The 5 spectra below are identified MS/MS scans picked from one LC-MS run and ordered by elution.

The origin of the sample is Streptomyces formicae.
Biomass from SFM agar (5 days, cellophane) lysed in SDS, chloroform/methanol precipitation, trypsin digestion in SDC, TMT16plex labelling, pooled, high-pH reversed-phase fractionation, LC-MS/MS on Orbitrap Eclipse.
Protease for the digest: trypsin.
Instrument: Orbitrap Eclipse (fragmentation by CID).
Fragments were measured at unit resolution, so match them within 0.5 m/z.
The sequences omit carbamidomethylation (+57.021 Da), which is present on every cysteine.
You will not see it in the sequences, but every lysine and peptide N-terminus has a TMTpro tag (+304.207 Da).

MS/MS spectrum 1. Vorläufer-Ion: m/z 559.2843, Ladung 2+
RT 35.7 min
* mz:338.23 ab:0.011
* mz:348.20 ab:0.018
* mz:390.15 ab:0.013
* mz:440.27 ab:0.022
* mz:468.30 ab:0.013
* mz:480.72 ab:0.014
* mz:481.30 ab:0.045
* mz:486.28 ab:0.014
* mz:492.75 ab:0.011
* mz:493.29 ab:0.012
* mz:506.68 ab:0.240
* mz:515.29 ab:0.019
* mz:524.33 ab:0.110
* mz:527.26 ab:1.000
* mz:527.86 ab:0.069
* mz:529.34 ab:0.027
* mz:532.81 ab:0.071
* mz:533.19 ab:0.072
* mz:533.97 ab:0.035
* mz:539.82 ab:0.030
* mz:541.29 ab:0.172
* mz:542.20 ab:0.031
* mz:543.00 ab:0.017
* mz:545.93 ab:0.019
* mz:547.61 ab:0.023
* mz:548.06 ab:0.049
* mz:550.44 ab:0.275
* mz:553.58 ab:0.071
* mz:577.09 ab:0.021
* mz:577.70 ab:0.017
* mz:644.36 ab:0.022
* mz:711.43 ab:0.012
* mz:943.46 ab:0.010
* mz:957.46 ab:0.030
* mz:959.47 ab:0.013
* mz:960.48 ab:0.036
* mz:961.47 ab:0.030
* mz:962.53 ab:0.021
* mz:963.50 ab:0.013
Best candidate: YM(+15.99)GPSSR
Confidence: very likely
Peak assignments:
* mz:338.23 ab:0.011 ?
* mz:348.20 ab:0.018 ?
* mz:390.15 ab:0.013 ?
* mz:440.27 ab:0.022 a1
* mz:468.30 ab:0.013 ?
* mz:480.72 ab:0.014 ?
* mz:481.30 ab:0.045 ?
* mz:486.28 ab:0.014 ?
* mz:492.75 ab:0.011 ?
* mz:493.29 ab:0.012 ?
* mz:506.68 ab:0.240 ?
* mz:515.29 ab:0.019 ?
* mz:524.33 ab:0.110 ?
* mz:527.26 ab:1.000 ?
* mz:527.86 ab:0.069 ?
* mz:529.34 ab:0.027 ?
* mz:532.81 ab:0.071 ?
* mz:533.19 ab:0.072 ?
* mz:533.97 ab:0.035 ?
* mz:539.82 ab:0.030 ?
* mz:541.29 ab:0.172 ?
* mz:542.20 ab:0.031 ?
* mz:543.00 ab:0.017 ?
* mz:545.93 ab:0.019 ?
* mz:547.61 ab:0.023 ?
* mz:548.06 ab:0.049 ?
* mz:550.44 ab:0.275 parent-H2O(2+)
* mz:553.58 ab:0.071 ?
* mz:577.09 ab:0.021 ?
* mz:577.70 ab:0.017 ?
* mz:644.36 ab:0.022 a3
* mz:711.43 ab:0.012 ?
* mz:943.46 ab:0.010 ?
* mz:957.46 ab:0.030 ?
* mz:959.47 ab:0.013 ?
* mz:960.48 ab:0.036 ?
* mz:961.47 ab:0.030 ?
* mz:962.53 ab:0.021 ?
* mz:963.50 ab:0.013 ?

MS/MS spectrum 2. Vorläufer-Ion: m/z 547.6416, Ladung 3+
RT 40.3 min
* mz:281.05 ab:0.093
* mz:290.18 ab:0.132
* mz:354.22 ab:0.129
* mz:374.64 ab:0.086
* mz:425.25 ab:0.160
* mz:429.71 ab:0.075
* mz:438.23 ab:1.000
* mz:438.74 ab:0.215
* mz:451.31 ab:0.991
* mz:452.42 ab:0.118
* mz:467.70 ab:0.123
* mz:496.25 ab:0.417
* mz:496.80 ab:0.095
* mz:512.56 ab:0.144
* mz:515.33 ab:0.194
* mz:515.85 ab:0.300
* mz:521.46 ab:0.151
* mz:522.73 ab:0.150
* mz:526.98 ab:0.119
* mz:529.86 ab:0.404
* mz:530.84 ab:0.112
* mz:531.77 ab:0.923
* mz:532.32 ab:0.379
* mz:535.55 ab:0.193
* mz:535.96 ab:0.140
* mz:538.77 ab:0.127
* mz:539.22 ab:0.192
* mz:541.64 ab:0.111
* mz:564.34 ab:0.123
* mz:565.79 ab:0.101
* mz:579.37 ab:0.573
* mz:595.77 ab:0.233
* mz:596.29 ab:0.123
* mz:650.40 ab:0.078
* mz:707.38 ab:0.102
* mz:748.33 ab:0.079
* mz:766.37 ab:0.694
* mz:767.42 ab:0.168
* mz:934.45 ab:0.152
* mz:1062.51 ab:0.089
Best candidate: DGSTTPAGAQK
Confidence: near certain
Peak assignments:
* mz:281.05 ab:0.093 ?
* mz:290.18 ab:0.132 y2(2+)
* mz:354.22 ab:0.129 y4(2+)
* mz:374.64 ab:0.086 b5-H2O(2+)
* mz:425.25 ab:0.160 ?
* mz:429.71 ab:0.075 ?
* mz:438.23 ab:1.000 y6(2+)
* mz:438.74 ab:0.215 ?
* mz:451.31 ab:0.991 y1
* mz:452.42 ab:0.118 y1+i
* mz:467.70 ab:0.123 b7(2+)
* mz:496.25 ab:0.417 b8(2+)
* mz:496.80 ab:0.095 ?
* mz:512.56 ab:0.144 ?
* mz:515.33 ab:0.194 ?
* mz:515.85 ab:0.300 ?
* mz:521.46 ab:0.151 ?
* mz:522.73 ab:0.150 b9-H2O(2+)
* mz:526.98 ab:0.119 ?
* mz:529.86 ab:0.404 ?
* mz:530.84 ab:0.112 ?
* mz:531.77 ab:0.923 b9(2+)
* mz:532.32 ab:0.379 ?
* mz:535.55 ab:0.193 ?
* mz:535.96 ab:0.140 ?
* mz:538.77 ab:0.127 ?
* mz:539.22 ab:0.192 y8(2+)
* mz:541.64 ab:0.111 parent-H2O(3+)
* mz:564.34 ab:0.123 b3
* mz:565.79 ab:0.101 ?
* mz:579.37 ab:0.573 y2
* mz:595.77 ab:0.233 b10(2+)
* mz:596.29 ab:0.123 ?
* mz:650.40 ab:0.078 y3
* mz:707.38 ab:0.102 y4
* mz:748.33 ab:0.079 b5-H2O
* mz:766.37 ab:0.694 b5
* mz:767.42 ab:0.168 b5+i
* mz:934.45 ab:0.152 b7
* mz:1062.51 ab:0.089 b9

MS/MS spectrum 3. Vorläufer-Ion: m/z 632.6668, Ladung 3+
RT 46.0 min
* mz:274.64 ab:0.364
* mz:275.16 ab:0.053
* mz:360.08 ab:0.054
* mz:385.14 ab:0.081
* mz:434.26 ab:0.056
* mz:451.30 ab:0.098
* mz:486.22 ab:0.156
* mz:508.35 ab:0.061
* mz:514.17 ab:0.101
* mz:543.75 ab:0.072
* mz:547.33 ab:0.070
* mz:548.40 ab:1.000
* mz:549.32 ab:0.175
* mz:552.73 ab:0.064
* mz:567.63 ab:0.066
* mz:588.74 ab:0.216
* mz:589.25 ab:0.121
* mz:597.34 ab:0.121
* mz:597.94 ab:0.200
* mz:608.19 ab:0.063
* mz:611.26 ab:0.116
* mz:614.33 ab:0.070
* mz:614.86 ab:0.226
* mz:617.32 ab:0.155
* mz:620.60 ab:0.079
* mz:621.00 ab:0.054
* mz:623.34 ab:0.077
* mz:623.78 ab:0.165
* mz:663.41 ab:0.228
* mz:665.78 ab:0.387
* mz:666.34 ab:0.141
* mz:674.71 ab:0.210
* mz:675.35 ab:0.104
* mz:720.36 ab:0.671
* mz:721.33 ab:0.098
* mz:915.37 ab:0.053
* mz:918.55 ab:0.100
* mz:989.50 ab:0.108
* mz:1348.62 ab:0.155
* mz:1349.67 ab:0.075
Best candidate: EGAGTPTADEDPK
Confidence: near certain
Peak assignments:
* mz:274.64 ab:0.364 y2(2+)
* mz:275.16 ab:0.053 ?
* mz:360.08 ab:0.054 ?
* mz:385.14 ab:0.081 ?
* mz:434.26 ab:0.056 ?
* mz:451.30 ab:0.098 y1
* mz:486.22 ab:0.156 b8-H2O(2+)
* mz:508.35 ab:0.061 ?
* mz:514.17 ab:0.101 ?
* mz:543.75 ab:0.072 b9-H2O(2+)
* mz:547.33 ab:0.070 ?
* mz:548.40 ab:1.000 y2
* mz:549.32 ab:0.175 y2+i
* mz:552.73 ab:0.064 b9(2+)
* mz:567.63 ab:0.066 ?
* mz:588.74 ab:0.216 y8(2+)
* mz:589.25 ab:0.121 ?
* mz:597.34 ab:0.121 ?
* mz:597.94 ab:0.200 ?
* mz:608.19 ab:0.063 b10-H2O(2+)
* mz:611.26 ab:0.116 ?
* mz:614.33 ab:0.070 ?
* mz:614.86 ab:0.226 ?
* mz:617.32 ab:0.155 b10(2+)
* mz:620.60 ab:0.079 ?
* mz:621.00 ab:0.054 ?
* mz:623.34 ab:0.077 ?
* mz:623.78 ab:0.165 ?
* mz:663.41 ab:0.228 y3
* mz:665.78 ab:0.387 b11-H2O(2+)
* mz:666.34 ab:0.141 ?
* mz:674.71 ab:0.210 b11(2+)
* mz:675.35 ab:0.104 ?
* mz:720.36 ab:0.671 b5
* mz:721.33 ab:0.098 b5+i
* mz:915.37 ab:0.053 ?
* mz:918.55 ab:0.100 b7
* mz:989.50 ab:0.108 b8
* mz:1348.62 ab:0.155 b11
* mz:1349.67 ab:0.075 b11+i

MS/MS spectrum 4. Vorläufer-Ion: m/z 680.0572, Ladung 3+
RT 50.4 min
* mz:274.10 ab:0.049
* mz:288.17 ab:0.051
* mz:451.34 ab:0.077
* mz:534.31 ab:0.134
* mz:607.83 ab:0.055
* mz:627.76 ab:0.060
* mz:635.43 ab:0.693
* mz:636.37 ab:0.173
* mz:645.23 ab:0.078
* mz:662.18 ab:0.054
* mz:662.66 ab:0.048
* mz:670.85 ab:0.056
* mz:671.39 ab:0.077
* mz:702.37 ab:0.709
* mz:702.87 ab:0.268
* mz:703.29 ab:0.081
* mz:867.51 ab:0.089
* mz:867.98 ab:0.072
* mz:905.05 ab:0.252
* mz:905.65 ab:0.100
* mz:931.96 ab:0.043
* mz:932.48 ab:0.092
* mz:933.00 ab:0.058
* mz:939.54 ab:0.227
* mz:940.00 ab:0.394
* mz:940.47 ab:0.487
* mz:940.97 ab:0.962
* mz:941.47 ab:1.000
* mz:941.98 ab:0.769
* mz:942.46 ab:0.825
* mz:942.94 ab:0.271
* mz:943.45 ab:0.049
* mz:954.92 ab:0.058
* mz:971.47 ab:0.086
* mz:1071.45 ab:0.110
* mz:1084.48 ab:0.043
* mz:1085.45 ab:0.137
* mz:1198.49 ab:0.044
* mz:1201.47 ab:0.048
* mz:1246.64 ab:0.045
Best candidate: GTGCGSFKPSK
Confidence: very likely
Peak assignments:
* mz:274.10 ab:0.049 ?
* mz:288.17 ab:0.051 ?
* mz:451.34 ab:0.077 y1
* mz:534.31 ab:0.134 y4(2+)
* mz:607.83 ab:0.055 y5(2+)
* mz:627.76 ab:0.060 ?
* mz:635.43 ab:0.693 y3
* mz:636.37 ab:0.173 y3+i
* mz:645.23 ab:0.078 ?
* mz:662.18 ab:0.054 ?
* mz:662.66 ab:0.048 ?
* mz:670.85 ab:0.056 y7-H2O(2+)
* mz:671.39 ab:0.077 ?
* mz:702.37 ab:0.709 b8(2+)
* mz:702.87 ab:0.268 ?
* mz:703.29 ab:0.081 ?
* mz:867.51 ab:0.089 ?
* mz:867.98 ab:0.072 ?
* mz:905.05 ab:0.252 ?
* mz:905.65 ab:0.100 ?
* mz:931.96 ab:0.043 ?
* mz:932.48 ab:0.092 ?
* mz:933.00 ab:0.058 ?
* mz:939.54 ab:0.227 ?
* mz:940.00 ab:0.394 ?
* mz:940.47 ab:0.487 ?
* mz:940.97 ab:0.962 ?
* mz:941.47 ab:1.000 ?
* mz:941.98 ab:0.769 ?
* mz:942.46 ab:0.825 ?
* mz:942.94 ab:0.271 ?
* mz:943.45 ab:0.049 ?
* mz:954.92 ab:0.058 ?
* mz:971.47 ab:0.086 b7
* mz:1071.45 ab:0.110 ?
* mz:1084.48 ab:0.043 ?
* mz:1085.45 ab:0.137 ?
* mz:1198.49 ab:0.044 ?
* mz:1201.47 ab:0.048 ?
* mz:1246.64 ab:0.045 ?

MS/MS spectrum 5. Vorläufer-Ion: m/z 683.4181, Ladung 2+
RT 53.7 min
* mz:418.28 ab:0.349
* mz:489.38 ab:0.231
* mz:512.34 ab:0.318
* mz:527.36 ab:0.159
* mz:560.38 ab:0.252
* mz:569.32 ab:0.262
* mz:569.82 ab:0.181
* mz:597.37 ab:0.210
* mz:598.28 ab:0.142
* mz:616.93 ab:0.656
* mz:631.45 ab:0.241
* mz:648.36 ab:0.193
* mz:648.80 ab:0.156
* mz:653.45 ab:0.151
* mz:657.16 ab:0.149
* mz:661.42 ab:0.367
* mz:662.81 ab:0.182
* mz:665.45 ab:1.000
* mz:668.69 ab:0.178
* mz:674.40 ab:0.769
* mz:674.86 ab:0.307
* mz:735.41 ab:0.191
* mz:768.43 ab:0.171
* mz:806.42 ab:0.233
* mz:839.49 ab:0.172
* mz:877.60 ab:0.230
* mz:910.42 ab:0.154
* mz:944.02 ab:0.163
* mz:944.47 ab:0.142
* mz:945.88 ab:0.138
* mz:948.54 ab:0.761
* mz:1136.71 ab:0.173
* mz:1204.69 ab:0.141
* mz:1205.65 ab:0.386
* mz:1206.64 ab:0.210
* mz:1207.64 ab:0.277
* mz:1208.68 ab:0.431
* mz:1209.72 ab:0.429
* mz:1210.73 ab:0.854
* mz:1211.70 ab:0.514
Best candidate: LAAAHAPAALR
Confidence: near certain
Peak assignments:
* mz:418.28 ab:0.349 b1
* mz:489.38 ab:0.231 b2
* mz:512.34 ab:0.318 ?
* mz:527.36 ab:0.159 y5
* mz:560.38 ab:0.252 b3
* mz:569.32 ab:0.262 ?
* mz:569.82 ab:0.181 ?
* mz:597.37 ab:0.210 ?
* mz:598.28 ab:0.142 ?
* mz:616.93 ab:0.656 ?
* mz:631.45 ab:0.241 b4
* mz:648.36 ab:0.193 ?
* mz:648.80 ab:0.156 ?
* mz:653.45 ab:0.151 ?
* mz:657.16 ab:0.149 ?
* mz:661.42 ab:0.367 ?
* mz:662.81 ab:0.182 ?
* mz:665.45 ab:1.000 ?
* mz:668.69 ab:0.178 ?
* mz:674.40 ab:0.769 parent-H2O(2+)
* mz:674.86 ab:0.307 ?
* mz:735.41 ab:0.191 y7
* mz:768.43 ab:0.171 b5
* mz:806.42 ab:0.233 y8
* mz:839.49 ab:0.172 b6
* mz:877.60 ab:0.230 y9
* mz:910.42 ab:0.154 ?
* mz:944.02 ab:0.163 ?
* mz:944.47 ab:0.142 ?
* mz:945.88 ab:0.138 ?
* mz:948.54 ab:0.761 y10
* mz:1136.71 ab:0.173 ?
* mz:1204.69 ab:0.141 ?
* mz:1205.65 ab:0.386 ?
* mz:1206.64 ab:0.210 ?
* mz:1207.64 ab:0.277 ?
* mz:1208.68 ab:0.431 ?
* mz:1209.72 ab:0.429 ?
* mz:1210.73 ab:0.854 ?
* mz:1211.70 ab:0.514 ?